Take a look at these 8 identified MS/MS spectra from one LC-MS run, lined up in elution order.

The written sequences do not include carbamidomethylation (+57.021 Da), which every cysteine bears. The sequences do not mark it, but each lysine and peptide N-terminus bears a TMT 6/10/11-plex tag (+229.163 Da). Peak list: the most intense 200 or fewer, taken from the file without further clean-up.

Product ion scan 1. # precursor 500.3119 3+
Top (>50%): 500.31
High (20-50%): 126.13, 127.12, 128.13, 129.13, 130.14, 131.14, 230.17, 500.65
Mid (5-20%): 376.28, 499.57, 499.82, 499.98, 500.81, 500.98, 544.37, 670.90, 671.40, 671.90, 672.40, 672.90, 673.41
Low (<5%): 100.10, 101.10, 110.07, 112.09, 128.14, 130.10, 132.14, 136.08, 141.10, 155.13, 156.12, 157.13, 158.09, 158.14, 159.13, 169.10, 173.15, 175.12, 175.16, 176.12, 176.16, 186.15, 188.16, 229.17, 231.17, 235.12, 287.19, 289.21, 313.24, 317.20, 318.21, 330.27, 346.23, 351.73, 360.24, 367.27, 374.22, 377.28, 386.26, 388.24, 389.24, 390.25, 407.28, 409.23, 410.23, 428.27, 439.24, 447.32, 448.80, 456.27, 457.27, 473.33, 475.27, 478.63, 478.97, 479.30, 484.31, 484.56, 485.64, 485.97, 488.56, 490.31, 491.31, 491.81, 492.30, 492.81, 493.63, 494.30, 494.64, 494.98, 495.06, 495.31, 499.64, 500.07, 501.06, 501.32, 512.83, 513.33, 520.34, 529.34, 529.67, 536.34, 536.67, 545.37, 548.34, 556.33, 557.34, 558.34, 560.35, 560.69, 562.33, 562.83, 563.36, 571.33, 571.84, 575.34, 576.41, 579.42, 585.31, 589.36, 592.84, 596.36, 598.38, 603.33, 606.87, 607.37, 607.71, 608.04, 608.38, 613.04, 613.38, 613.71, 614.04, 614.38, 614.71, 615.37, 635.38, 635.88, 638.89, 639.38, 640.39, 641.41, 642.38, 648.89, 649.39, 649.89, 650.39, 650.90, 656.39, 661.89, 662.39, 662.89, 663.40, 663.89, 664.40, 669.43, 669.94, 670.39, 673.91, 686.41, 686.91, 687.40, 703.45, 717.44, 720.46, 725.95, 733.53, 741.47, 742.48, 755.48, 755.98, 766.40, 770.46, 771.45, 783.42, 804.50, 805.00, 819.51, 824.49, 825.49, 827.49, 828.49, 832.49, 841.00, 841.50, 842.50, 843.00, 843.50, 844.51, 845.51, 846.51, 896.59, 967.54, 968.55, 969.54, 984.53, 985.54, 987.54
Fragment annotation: 500.31 p^3+, 126.13 reporter, 127.12 reporter, 131.14 reporter, 500.65 p^3+ isotope, 128.13 reporter, 130.14 reporter, 129.13 reporter, 230.17 cleaved tag, 500.98 p^3+ 2nd isotope, 376.28 y1, 231.17 cleaved tag isotope, 132.14 reporter isotope, 603.33 b4, 563.36 y5^2+, 562.33 b6^2+, 374.22 b2, 494.30 p-H2O^3+, 494.64 p-H2O^3+ isotope, 766.40 b5, 287.19 b1, 475.27 b3, 448.80 y3^2+, 346.23 a2, 575.34 a4, 136.08 Y immonium, 606.87 y6^2+, 128.14 reporter, 377.28 y1 isotope, 562.83 b6^2+ isotope, 494.98 p-H2O^3+ 2nd isotope, 896.59 y3, 367.27 y2^2+, 585.31 b4-H2O, 733.53 y2, 512.83 y4^2+
Interpretation: GSTQYKK (prob. 90%)
Formula: C59[13C]12H118N13[15N]3O18
Calculated mass: 1497.9124 Da

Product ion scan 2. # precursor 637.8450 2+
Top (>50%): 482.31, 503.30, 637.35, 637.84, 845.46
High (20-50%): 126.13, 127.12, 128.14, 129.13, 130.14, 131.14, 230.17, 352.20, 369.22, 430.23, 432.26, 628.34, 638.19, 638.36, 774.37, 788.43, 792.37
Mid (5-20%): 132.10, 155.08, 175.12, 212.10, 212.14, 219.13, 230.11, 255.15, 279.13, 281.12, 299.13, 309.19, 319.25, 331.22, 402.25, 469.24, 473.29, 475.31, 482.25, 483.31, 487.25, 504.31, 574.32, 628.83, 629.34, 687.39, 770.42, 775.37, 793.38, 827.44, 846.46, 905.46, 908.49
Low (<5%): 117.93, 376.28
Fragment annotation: 503.30 b3, 637.84 p^2+, 845.46 b7, 230.17 cleaved tag, 129.13 reporter, 131.14 reporter, 130.14 reporter, 127.12 reporter, 128.14 reporter, 126.13 reporter, 430.23 y5, 788.43 b6, 432.26 b2, 331.22 b1, 687.39 b5, 299.13 int(PGGS), 827.44 b7-H2O, 212.10 int(GPG), 846.46 b7 isotope, 132.10 y1, 487.25 y6, 504.31 b3 isotope, 475.31 a3, 219.13 y2, 770.42 b6-H2O, 469.24 y6-H2O
Interpretation: TTAPSTGPGGSL (prob. 99%)
Formula: C51[13C]4H92N13[15N]O20
Calculated mass: 1273.6717 Da

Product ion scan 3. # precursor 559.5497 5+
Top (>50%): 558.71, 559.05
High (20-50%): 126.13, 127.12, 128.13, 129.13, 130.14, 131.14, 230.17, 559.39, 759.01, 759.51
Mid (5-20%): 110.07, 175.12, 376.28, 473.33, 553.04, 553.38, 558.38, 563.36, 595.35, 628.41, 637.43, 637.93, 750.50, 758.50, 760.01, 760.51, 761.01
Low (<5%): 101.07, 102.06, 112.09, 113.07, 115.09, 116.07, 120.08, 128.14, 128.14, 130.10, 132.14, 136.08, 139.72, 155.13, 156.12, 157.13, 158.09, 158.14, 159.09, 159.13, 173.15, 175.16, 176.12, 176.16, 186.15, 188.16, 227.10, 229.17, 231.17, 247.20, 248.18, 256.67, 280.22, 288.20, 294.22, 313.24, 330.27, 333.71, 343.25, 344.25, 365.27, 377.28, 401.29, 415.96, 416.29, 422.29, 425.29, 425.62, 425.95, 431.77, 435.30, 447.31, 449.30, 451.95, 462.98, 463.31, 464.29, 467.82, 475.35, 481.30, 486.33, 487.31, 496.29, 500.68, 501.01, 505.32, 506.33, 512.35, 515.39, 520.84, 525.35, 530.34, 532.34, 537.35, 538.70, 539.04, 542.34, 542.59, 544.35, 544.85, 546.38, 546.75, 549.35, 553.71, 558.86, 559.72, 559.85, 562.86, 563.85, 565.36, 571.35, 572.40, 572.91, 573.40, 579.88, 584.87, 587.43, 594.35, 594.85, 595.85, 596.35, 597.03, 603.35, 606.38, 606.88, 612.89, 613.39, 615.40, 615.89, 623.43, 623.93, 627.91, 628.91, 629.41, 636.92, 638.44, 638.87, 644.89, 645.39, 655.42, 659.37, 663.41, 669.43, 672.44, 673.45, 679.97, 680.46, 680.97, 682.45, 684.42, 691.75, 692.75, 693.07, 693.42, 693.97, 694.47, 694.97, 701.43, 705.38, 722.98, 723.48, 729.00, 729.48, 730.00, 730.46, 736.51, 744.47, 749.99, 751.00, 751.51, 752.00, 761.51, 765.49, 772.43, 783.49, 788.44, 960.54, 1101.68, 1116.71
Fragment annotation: 129.13 reporter, 131.14 reporter, 130.14 reporter, 127.12 reporter, 128.13 reporter, 126.13 reporter, 230.17 cleaved tag, 110.07 H immonium, 628.41 y8^2+, 473.33 y2, 376.28 y1, 595.35 b6^2+, 628.91 y8^2+ isotope, 644.89 b7^2+, 595.85 b6^2+ isotope, 572.40 y3, 579.88 y7^2+, 783.49 int(PGKATV), 231.17 cleaved tag isotope, 587.43 b1, 294.22 b1^2+, 431.77 b3^2+, 573.40 y3 isotope, 101.07 Q immonium, 673.45 y4, 481.30 b4^2+, 701.43 b8^2+, 132.14 reporter isotope, 596.35 b6^2+ 2nd isotope, 645.39 b7^2+ isotope, 377.28 y1 isotope, 655.42 y4-H2O, 744.47 y5, 546.75 p-CH4SO^5+, 629.41 y8^2+ 2nd isotope, 128.14 reporter, 486.33 int(GKA)
Interpretation: KQM(ox)VIDVLHPGKATVPK (prob. 99%)
Formula: C116[13C]16H225N27[15N]4O31S
Calculated mass: 2792.7122 Da

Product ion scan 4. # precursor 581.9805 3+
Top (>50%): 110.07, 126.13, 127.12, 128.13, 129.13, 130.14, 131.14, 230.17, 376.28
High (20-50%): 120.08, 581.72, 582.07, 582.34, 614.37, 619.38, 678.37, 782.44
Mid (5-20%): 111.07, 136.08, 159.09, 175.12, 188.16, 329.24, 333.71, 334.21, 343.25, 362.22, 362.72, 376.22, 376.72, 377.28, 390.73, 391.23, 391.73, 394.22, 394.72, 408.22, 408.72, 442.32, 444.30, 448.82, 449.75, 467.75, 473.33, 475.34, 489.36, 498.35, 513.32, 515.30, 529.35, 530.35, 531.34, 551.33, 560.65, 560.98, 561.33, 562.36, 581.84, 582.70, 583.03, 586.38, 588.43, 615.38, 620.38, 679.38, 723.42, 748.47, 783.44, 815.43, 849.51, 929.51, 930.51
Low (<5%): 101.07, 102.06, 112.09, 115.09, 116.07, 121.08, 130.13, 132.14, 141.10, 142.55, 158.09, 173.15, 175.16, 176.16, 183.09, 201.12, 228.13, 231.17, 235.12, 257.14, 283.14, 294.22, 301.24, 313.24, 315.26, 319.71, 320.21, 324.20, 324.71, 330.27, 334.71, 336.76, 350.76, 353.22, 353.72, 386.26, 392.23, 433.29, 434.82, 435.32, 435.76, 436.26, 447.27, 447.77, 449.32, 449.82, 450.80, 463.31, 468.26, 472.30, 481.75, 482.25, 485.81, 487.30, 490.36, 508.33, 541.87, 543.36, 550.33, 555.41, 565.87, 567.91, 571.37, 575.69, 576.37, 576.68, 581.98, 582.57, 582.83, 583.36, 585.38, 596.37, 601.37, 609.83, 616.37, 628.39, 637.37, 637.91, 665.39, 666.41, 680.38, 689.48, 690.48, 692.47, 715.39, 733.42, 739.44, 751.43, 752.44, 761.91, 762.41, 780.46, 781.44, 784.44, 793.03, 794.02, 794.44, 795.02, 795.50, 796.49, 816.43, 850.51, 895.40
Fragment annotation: 110.07 H immonium, 230.17 cleaved tag, 129.13 reporter, 131.14 reporter, 127.12 reporter, 130.14 reporter, 126.13 reporter, 128.13 reporter, 376.28 y1, 619.38 y3, 782.44 y4, 678.37 b4, 614.37 b4-CH4SO, 120.08 F immonium, 408.22 b5^2+, 531.34 b3, 783.44 y4 isotope, 620.38 y3 isotope, 562.36 y2, 136.08 Y immonium, 377.28 y1 isotope, 929.51 y5, 560.65 p-CH4SO^3+, 560.98 p-CH4SO^3+ isotope, 679.38 b4 isotope, 930.51 y5 isotope, 615.38 b4-CH4SO isotope, 408.72 b5^2+ isotope, 343.25 b1, 815.43 b5, 513.32 b3-H2O, 111.07 H immonium isotope, 444.30 b2, 159.09 W immonium, 581.98 p^3+, 231.17 cleaved tag isotope, 680.38 b4 2nd isotope, 132.14 reporter isotope, 315.26 a1, 751.43 b5-CH4SO, 482.25 b6^2+ isotope, 481.75 b6^2+, 121.08 F immonium isotope, 816.43 b5 isotope, 601.37 y3-H2O, 130.13 reporter
Interpretation: LTSM(ox)HFYGWK (prob. 99%)
Formula: C77[13C]8H124N16[15N]2O19S
Calculated mass: 1742.9220 Da

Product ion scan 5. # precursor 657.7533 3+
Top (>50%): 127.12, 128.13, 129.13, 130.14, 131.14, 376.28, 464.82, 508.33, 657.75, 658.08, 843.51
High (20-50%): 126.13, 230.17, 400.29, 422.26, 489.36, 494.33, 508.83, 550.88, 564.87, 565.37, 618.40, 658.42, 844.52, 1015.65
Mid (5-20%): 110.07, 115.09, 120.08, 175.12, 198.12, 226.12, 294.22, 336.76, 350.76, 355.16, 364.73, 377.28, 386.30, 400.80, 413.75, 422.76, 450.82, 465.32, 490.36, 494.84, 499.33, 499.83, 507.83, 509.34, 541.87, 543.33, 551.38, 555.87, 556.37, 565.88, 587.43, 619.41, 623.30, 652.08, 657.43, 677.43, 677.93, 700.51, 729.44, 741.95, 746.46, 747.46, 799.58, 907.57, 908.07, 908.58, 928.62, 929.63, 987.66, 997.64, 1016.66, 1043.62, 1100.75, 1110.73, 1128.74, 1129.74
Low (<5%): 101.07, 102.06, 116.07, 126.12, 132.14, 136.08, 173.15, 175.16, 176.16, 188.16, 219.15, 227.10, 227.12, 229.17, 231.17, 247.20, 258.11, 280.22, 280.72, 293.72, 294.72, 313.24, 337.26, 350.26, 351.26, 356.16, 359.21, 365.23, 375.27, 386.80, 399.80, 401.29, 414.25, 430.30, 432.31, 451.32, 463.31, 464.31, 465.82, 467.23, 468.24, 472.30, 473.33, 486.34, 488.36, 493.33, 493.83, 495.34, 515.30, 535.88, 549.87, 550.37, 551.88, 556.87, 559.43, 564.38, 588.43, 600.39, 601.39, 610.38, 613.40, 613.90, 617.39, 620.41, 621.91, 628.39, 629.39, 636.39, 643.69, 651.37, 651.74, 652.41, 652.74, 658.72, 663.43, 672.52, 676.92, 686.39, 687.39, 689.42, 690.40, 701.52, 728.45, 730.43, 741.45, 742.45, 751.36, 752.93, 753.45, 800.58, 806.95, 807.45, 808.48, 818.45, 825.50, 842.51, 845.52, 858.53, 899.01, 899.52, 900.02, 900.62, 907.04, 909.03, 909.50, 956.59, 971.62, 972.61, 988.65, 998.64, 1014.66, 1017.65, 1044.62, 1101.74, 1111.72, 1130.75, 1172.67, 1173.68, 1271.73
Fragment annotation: 508.33 b5^2+, 843.51 y5, 131.14 reporter, 129.13 reporter, 127.12 reporter, 464.82 b4^2+, 130.14 reporter, 128.13 reporter, 376.28 y1, 508.83 b5^2+ isotope, 126.13 reporter, 564.87 b6^2+, 618.40 y3, 489.36 y2, 230.17 cleaved tag, 844.52 y5 isotope, 422.26 y5^2+, 1015.65 b5, 565.37 b6^2+ isotope, 400.29 b3^2+, 499.33 b5-H2O^2+, 226.12 int(PQ), 465.32 b4^2+ isotope, 746.46 y4, 1128.74 b6, 928.62 b4, 355.16 int(PQE), 350.76 b2^2+, 555.87 b6-H2O^2+, 729.44 y4-NH3, 619.41 y3 isotope, 587.43 b1, 422.76 y5^2+ isotope, 1016.66 b5 isotope, 1100.75 a6, 413.75 y5-NH3^2+, 556.37 b6-H2O^2+ isotope, 1129.74 b6 isotope, 799.58 b3, 294.22 b1^2+, 652.08 p-NH3^3+, 700.51 b2, 364.73 y4-H2O^2+, 509.34 b5^2+ 2nd isotope, 499.83 b5-H2O^2+ isotope, 997.64 b5-H2O, 741.95 b9^2+, 929.63 b4 isotope, 377.28 y1 isotope, 1110.73 b6-H2O, 747.46 y4 isotope, 490.36 y2 isotope, 198.12 int(PQ-CO), 677.93 b8^2+ isotope, 565.88 b6^2+ 2nd isotope, 400.80 b3^2+ isotope, 677.43 b8^2+, 987.66 a5, 742.45 b9^2+ isotope, 600.39 y3-H2O, 468.24 int(LPQE), 351.26 b2^2+ isotope, 728.45 y4-H2O, 845.52 y5 2nd isotope, 231.17 cleaved tag isotope, 613.40 b7^2+, 414.25 y5-NH3^2+ isotope, 1172.67 y8, 1130.75 b6 2nd isotope, 588.43 b1 isotope, 998.64 b5-H2O isotope, 800.58 b3 isotope, 365.23 y4-H2O^2+ isotope, 102.06 E immonium, 356.16 int(PQE) isotope, 465.82 b4^2+ 2nd isotope, 825.50 y5-H2O, 101.07 Q immonium, 672.52 a2, 620.41 y3 2nd isotope, 613.90 b7^2+ isotope, 126.12 reporter, 559.43 a1, 132.14 reporter isotope, 1173.68 y8 isotope, 294.72 b1^2+ isotope, 556.87 b6-H2O^2+ 2nd isotope, 258.11 int(QE), 227.12 int(PQ) isotope
Interpretation: KLVESLPQEIK (prob. 99%)
Formula: C82[13C]12H162N17[15N]3O24
Calculated mass: 1970.2384 Da

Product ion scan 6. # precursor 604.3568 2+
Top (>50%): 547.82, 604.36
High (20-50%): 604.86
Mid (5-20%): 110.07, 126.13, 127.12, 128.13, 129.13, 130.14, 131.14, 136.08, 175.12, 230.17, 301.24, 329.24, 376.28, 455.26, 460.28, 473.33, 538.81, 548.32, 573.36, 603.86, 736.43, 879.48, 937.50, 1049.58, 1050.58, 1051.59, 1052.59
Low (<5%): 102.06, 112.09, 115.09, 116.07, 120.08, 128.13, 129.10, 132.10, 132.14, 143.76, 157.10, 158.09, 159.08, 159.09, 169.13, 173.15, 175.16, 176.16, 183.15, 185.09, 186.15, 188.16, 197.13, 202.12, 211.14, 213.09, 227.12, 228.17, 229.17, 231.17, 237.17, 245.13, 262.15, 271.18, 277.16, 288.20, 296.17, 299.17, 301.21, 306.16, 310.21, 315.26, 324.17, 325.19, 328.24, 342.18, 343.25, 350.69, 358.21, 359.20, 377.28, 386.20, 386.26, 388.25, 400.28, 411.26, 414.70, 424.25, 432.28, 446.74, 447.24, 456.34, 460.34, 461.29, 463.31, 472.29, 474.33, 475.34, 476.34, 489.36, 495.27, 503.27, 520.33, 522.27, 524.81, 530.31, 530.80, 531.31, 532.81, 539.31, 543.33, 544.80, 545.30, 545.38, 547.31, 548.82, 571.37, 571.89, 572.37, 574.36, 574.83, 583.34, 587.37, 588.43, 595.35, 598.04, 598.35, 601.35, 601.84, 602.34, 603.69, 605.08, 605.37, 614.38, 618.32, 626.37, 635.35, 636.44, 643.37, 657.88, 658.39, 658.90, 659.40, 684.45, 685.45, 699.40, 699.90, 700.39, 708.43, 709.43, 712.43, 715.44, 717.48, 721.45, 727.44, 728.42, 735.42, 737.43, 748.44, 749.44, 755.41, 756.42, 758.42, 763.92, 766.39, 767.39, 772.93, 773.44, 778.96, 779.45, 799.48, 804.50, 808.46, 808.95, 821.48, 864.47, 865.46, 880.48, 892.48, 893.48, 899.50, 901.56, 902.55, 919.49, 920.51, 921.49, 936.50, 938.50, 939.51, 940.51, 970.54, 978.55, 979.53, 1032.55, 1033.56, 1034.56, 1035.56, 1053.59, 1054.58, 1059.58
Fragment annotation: 604.36 p^2+, 604.86 p^2+ isotope, 230.17 cleaved tag, 131.14 reporter, 129.13 reporter, 127.12 reporter, 736.43 b4, 128.13 reporter, 130.14 reporter, 573.36 b3, 126.13 reporter, 329.24 b1, 879.48 y7, 460.28 b2, 301.24 a1, 455.26 y4-NH3, 538.81 b7^2+, 136.08 Y immonium, 635.35 y5, 472.29 y4, 595.35 p-H2O^2+, 748.44 y6, 708.43 a4, 271.18 y2-NH3, 920.51 b6, 737.43 b4 isotope, 288.20 y2, 880.48 y7 isotope, 539.31 b7^2+ isotope, 112.09 R-NH3 immonium, 618.32 y5-NH3, 574.36 b3 isotope, 358.21 y3-NH3, 231.17 cleaved tag isotope, 432.28 a2, 128.13 reporter, 132.14 reporter isotope, 461.29 b2 isotope, 132.10 y1, 709.43 a4 isotope, 749.44 y6 isotope, 1059.58 b7-NH3
Interpretation: VMLYPSRI (prob. 99%)
Formula: C53[13C]4H95N12[15N]O13S
Calculated mass: 1206.6998 Da

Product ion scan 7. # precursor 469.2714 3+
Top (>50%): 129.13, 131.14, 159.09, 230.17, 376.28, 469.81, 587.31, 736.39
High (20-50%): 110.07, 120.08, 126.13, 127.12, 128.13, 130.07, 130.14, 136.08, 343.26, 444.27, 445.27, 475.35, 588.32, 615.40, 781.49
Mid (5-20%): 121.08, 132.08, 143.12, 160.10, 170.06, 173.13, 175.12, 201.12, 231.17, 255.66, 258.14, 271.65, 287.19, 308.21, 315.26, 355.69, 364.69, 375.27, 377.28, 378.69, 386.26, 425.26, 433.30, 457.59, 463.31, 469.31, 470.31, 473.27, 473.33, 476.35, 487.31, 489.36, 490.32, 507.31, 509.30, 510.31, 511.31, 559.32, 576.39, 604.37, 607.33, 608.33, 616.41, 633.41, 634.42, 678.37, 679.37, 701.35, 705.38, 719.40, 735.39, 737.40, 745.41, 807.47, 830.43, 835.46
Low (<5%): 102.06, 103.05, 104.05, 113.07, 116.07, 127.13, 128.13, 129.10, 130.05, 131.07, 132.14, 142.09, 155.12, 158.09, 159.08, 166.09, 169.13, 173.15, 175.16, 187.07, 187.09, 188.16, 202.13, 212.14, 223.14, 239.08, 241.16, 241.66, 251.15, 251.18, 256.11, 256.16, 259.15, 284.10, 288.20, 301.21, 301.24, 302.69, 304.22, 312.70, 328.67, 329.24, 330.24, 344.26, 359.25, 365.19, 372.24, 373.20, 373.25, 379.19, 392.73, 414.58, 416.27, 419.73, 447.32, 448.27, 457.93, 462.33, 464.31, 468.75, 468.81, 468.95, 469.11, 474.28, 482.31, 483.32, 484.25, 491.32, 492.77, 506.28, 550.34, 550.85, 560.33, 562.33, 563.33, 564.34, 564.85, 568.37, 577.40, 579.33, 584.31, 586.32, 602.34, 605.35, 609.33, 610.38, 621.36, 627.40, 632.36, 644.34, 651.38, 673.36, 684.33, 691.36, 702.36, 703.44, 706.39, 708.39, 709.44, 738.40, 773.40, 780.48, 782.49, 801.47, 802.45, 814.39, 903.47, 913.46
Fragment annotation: 376.28 y1, 129.13 reporter, 159.09 W immonium, 230.17 cleaved tag, 587.31 b3, 131.14 reporter, 128.13 reporter, 130.14 reporter, 127.12 reporter, 475.35 y2, 126.13 reporter, 615.40 y4-H2O, 588.32 b3 isotope, 473.27 b2, 576.39 y3, 633.41 y4, 377.28 y1 isotope, 287.19 b1, 559.32 a3, 308.21 y4-H2O^2+, 616.41 y4-H2O isotope, 258.14 int(GTV), 476.35 y2 isotope, 231.17 cleaved tag isotope, 160.10 W immonium isotope, 634.42 y4 isotope, 577.40 y3 isotope, 773.40 b4, 474.28 b2 isotope, 560.33 a3 isotope, 127.13 reporter, 913.46 b6-H2O, 259.15 int(GTV) isotope, 128.13 reporter, 132.14 reporter isotope, 359.25 y1-NH3
Interpretation: GWNWGTVK (prob. 99%)
Formula: C61[13C]8H102N14[15N]2O15
Calculated mass: 1404.7920 Da

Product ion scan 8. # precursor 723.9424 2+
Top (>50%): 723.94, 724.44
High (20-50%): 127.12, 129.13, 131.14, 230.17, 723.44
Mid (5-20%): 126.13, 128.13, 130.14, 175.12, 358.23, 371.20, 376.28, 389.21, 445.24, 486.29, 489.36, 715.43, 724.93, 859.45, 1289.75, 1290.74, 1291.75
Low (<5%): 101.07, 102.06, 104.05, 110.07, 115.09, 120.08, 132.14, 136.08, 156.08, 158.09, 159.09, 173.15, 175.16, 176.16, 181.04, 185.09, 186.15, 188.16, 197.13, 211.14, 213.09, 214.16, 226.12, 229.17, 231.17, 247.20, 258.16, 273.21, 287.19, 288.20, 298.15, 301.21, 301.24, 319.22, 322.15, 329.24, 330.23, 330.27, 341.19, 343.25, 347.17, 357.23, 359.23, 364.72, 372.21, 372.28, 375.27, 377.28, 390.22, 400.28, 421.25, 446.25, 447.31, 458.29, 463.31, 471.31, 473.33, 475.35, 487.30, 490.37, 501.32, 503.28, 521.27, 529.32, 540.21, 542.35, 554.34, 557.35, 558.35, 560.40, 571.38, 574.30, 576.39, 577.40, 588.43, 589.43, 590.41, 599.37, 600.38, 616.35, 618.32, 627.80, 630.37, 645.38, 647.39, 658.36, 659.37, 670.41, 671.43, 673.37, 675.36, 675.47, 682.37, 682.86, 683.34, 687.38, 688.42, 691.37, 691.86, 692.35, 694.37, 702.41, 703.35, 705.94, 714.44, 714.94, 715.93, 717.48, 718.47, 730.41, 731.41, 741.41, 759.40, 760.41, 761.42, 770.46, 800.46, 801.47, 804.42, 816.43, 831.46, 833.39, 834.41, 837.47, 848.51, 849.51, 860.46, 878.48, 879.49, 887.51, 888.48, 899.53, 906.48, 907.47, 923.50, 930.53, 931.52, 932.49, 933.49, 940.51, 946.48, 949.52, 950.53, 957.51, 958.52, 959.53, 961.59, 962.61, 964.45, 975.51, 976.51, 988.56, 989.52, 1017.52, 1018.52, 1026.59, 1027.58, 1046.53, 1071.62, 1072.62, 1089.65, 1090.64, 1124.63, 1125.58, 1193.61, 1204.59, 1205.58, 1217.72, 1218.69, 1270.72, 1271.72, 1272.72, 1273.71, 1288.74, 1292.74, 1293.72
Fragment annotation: 723.94 p^2+, 724.44 p^2+ isotope, 129.13 reporter, 131.14 reporter, 127.12 reporter, 230.17 cleaved tag, 130.14 reporter, 128.13 reporter, 376.28 y1, 126.13 reporter, 358.23 b1, 859.45 b5, 715.43 p-NH3^2+, 489.36 y2, 486.29 b2, 599.37 b3, 958.52 b6, 714.94 p-H2O^2+, 588.43 y3, 730.41 b4, 1089.65 y7, 848.51 y5, 330.23 a1, 860.46 b5 isotope, 961.59 y6, 377.28 y1 isotope, 1071.62 b7, 1072.62 b7 isotope, 231.17 cleaved tag isotope, 717.48 y4, 959.53 b6 isotope, 731.41 b4 isotope, 571.38 a3, 101.07 Q immonium, 600.38 b3 isotope, 104.05 M immonium, 102.06 E immonium, 849.51 y5 isotope, 132.14 reporter isotope, 831.46 a5, 490.37 y2 isotope, 458.29 a2, 930.53 a6, 359.23 b1 isotope, 940.51 b6-H2O, 589.43 y3 isotope
Interpretation: QQLMEVLK (prob. 99%)
Formula: C59[13C]8H117N13[15N]2O17S
Calculated mass: 1445.8682 Da

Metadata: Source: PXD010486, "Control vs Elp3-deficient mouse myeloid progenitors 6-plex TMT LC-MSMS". The sample derives from Mus musculus. The study asks how loss of the tRNA-modifying Elongator subunit Elp3 changes the proteome of mouse bone marrow myeloid progenitors. Three pooled control (Elp3fl/fl) and three Elp3-deficient (Elp3fl/fl vav-iCre) samples were labelled with TMT 6-plex, combined and analysed together. Experimental condition: material: bone marrow myeloid progenitor cells (Lineage- Sca1- Kit+); genotypes mixed: control (Elp3 floxed) and Elp3-deficient (Elp3 floxed vav-iCre), 3 each. Protease: trypsin. The measurements were made on Q Exactive.